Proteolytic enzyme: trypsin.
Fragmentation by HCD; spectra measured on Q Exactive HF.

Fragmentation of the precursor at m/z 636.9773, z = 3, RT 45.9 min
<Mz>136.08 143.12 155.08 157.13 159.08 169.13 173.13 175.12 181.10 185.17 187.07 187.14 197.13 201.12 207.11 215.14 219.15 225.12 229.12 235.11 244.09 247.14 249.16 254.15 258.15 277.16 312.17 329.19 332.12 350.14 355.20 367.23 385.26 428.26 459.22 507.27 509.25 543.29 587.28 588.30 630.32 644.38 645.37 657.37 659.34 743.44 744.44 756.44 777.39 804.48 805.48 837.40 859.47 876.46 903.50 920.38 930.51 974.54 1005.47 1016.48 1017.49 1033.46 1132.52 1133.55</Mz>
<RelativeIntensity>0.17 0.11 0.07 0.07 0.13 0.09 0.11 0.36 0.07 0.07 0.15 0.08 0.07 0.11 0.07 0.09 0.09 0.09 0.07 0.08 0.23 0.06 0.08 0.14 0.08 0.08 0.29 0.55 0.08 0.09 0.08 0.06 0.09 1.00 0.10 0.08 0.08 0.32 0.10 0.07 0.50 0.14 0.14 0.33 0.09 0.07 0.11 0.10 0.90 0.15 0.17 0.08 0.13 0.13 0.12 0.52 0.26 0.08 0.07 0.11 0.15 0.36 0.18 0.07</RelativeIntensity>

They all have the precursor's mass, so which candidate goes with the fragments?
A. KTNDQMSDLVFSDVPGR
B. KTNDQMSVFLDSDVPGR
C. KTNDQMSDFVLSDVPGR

Option A, KTNDQMSDLVFSDVPGR.

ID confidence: 0.99
What each peak is: 428.26 (y4), 777.39 (y7), 329.19 (y3), 920.38 (b8), 630.32 (y6), 175.12 (y1), 1033.46 (b9), 543.29 (y5), 312.17 (y3-NH3), 244.09 (internal-DQ), 1132.52 (b10), 254.15 (internal-VPG), 876.46 (y8), 201.12 (internal-DL-CO), 459.22 (b4), 587.28 (b5), 169.13 (internal-VP-CO), 350.14 (internal-FSD), 219.15 (internal-VF-CO), 332.12 (internal-FSD-H2O), 235.11 (internal-FS), 155.08 (internal-PG), 207.11 (internal-FS-CO), 229.12 (internal-DL), 197.13 (internal-VP), 1005.47 (a9), 247.14 (internal-VF)